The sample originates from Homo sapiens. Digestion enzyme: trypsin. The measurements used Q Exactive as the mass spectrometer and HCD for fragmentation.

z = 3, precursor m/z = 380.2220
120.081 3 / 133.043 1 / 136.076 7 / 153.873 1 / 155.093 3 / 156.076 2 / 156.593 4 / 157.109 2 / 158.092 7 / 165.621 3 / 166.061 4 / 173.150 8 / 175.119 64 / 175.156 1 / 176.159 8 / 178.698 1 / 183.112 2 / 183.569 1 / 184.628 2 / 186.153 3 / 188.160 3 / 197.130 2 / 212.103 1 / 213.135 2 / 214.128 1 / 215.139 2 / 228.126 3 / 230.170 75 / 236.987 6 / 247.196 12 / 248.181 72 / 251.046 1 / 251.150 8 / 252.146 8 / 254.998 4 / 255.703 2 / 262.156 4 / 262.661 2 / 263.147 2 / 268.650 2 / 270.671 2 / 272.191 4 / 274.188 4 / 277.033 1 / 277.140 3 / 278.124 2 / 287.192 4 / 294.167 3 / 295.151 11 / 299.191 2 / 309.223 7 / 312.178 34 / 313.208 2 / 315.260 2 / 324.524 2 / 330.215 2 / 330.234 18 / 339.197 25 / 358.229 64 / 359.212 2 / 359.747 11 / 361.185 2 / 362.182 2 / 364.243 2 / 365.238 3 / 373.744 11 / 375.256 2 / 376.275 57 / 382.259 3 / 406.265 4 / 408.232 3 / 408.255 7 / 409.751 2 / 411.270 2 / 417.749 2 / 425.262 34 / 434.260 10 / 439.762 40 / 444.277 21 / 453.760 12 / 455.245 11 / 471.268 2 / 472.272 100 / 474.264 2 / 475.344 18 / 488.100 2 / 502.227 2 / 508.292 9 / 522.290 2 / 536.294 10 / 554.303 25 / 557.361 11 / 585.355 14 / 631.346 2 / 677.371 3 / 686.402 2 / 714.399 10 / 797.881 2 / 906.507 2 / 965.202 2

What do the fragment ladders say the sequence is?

The precursor's neutral mass is 1137.644 Da, given m/z 380.2220 and charge 3+.

Take water plus a proton (19.018) as the start and read the y series from the C-terminus:
y1 175.119: +156.101 = R
y2 312.178: +137.059 = H
y3 425.262: +113.084 = L/I
y4 554.303: +129.041 = E
From the last y ion up to MH+: 584.35 = a gap, left open

b series, read from the N-terminus, beginning at a proton (1.007):
b1 358.229: +357.222 = Q with the terminal +229.16
b2 472.272: +114.043 = N
b3 585.355: +113.083 = L/I
b4 714.399: +129.044 = E
From the end of the b ladder to the whole peptide (MH+, less water): 406.24 = a gap, left open

The peptide in the match is (tmt)-QNLEIHR, at 1137.646 Da by calculation. Caveat: nothing in these steps tells L from I.

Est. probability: 99%
Annotated peaks:
- y2++, 156.593
- y1-H2O, 157.109
- y1-NH3, 158.092
- y1, 175.119
- y3++, 213.135
- whole tag, 230.170
- int(IH), 251.150
- y4-H2O++, 268.650
- y2-H2O, 294.167
- y2-NH3, 295.151
- y2, 312.178
- a1, 330.234
- b1, 358.229
- y3-NH3, 408.232
- y3, 425.262
- a2, 444.277
- b2-NH3, 455.245
- b2, 472.272
- b6-NH3++, 474.264
- y4-H2O, 536.294
- y4, 554.303
- a3, 557.361
- b3, 585.355
- a4, 686.402
- b4, 714.399